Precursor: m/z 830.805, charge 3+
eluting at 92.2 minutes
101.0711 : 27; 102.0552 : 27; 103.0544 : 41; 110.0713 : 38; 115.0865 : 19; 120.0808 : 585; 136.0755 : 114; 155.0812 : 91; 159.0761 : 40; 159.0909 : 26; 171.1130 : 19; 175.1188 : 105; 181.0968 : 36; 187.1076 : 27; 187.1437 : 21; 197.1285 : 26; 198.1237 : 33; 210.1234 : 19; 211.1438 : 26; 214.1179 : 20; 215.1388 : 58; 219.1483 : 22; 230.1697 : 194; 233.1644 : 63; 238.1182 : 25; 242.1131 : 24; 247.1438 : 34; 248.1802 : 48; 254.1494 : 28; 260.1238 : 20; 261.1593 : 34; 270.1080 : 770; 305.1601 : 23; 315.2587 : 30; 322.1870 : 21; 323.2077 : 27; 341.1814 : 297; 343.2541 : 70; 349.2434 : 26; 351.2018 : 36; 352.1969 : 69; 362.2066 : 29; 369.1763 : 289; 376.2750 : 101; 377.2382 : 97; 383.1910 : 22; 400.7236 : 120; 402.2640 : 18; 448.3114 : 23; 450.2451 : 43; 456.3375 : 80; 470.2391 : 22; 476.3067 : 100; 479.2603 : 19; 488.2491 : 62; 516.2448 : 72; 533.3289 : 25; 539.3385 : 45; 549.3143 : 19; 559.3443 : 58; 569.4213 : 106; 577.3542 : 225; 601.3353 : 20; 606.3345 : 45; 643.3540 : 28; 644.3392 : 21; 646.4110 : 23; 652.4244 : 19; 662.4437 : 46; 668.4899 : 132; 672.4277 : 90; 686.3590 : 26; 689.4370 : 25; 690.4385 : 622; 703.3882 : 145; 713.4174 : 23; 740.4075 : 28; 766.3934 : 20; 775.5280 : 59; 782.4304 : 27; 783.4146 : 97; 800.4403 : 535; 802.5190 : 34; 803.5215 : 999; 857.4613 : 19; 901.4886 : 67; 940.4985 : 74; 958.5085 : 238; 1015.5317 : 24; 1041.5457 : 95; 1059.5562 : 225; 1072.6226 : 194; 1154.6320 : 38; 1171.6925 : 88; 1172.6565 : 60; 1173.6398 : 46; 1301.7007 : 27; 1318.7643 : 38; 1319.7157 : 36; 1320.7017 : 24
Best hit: (+229.16)-FVTLIPGDVFLTGTPPGVGAFR
Chance of being right: 99%
Mods: a TMT 6/10/11-plex tag on the N-terminus
Elemental formula: C116[13C]4H185N26[15N]O30
Calculated monoisotopic mass: 2489.3885 Da
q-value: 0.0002
Organism: Oreochromis niloticus
Interpreted peaks:
y1 175.12
y2 322.19
y4 450.25
y5 549.31
y6 606.33
y7 703.39
y7 2+ 352.20
y8 800.44
y8 2+ 400.72
y9 901.49
y10 958.51
y11 1059.56
y13 1319.72
b1 377.24
b2 476.31
b3 577.35
b4 690.44
b5 803.52
b8 1072.62
b9 1171.69
b10 1318.76
y2-NH3 305.16
y7-NH3 686.36
y8-NH3 783.41
y10-H2O 940.50
y11-H2O 1041.55
y12-H2O 1154.63
y13-H2O 1301.70
b3-H2O 559.34
b4-H2O 672.43
a1 349.24
a2 448.31
a4 662.44
a5 775.53
internal-PG 155.08
internal-TG 159.08
internal-TL-CO 187.14
internal-TL-H2O 197.13
internal-IP 211.14
internal-GVG 214.12
internal-TL 215.14
internal-VF-CO 219.15
internal-FL-CO 233.16
internal-TGT-H2O 242.11
internal-VF 247.14
internal-PGV 254.15
internal-TGT 260.12
internal-FL 261.16
internal-PGD 270.11
internal-PPGV 351.20
internal-FLT 362.21
internal-PGDV 369.18
internal-IPGD 383.19
internal-PPGVGA 479.26
internal-PGDVF 516.24
imm(F) 120.08
whole tag 230.17

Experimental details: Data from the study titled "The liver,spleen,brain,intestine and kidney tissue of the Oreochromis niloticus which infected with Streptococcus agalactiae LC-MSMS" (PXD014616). In terms of species, the sample is from Oreochromis niloticus niloticus. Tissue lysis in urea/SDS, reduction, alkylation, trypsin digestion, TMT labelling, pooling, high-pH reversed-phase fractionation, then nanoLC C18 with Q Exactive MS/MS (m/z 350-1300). Cleaved with trypsin. Fragment spectra were generated by HCD and measured on Q Exactive.